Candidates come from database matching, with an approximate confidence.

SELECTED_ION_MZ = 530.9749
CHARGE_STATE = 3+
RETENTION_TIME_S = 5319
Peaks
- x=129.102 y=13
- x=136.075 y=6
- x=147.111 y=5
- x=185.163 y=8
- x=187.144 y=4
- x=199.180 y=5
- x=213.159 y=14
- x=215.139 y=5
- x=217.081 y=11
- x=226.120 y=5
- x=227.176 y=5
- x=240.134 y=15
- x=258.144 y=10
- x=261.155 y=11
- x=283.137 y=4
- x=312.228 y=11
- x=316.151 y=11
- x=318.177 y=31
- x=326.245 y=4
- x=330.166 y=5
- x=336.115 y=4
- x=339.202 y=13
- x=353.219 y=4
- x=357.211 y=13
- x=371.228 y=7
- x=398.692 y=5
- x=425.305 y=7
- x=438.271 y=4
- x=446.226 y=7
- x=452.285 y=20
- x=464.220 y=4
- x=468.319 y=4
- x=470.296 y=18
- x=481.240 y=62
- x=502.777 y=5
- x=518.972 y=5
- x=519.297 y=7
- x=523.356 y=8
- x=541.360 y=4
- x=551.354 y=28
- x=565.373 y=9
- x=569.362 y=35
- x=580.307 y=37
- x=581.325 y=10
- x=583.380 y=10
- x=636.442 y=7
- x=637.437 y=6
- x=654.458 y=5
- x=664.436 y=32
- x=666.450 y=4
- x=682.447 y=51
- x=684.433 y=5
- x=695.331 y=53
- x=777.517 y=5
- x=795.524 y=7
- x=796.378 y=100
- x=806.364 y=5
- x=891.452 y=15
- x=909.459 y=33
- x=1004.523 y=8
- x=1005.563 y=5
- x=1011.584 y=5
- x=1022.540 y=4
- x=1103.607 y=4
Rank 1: EKVIVILTDVYGNK
How sure: confident
Precursor error: +0.0 ppm | Bonds covered: 12 of 13 | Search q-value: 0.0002
What each peak is: y1 (147.111), y2 (261.155), y3 (318.177), y4 (481.240), y5 (580.307), y6 (695.331), y7 (796.378), y7^2 (398.692), y8 (909.459), y9 (1022.540), b2 (258.144), b3 (357.211), b4 (470.296), b5 (569.362), b6 (682.447), b7 (795.524), b9 (1011.584), y1-H2O (129.102), y4-NH3 (464.220), y8-H2O (891.452), y8-H2O^2 (446.226), y9-H2O (1004.523), y9-H2O^2 (502.777), y10-H2O (1103.607), b2-H2O (240.134), b3-H2O (339.202), b4-H2O (452.285), b5-H2O (551.354), b6-H2O (664.436), b7-H2O (777.517), VI-CO internal (185.163), LT-CO internal (187.144), VI internal (213.159), LT internal (215.139), TD internal (217.081), VIV internal (312.228), TDV internal (316.151), LTD internal (330.166), immonium Y (136.075)

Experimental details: The proteins were cleaved with trypsin. Fragmentation mode: HCD.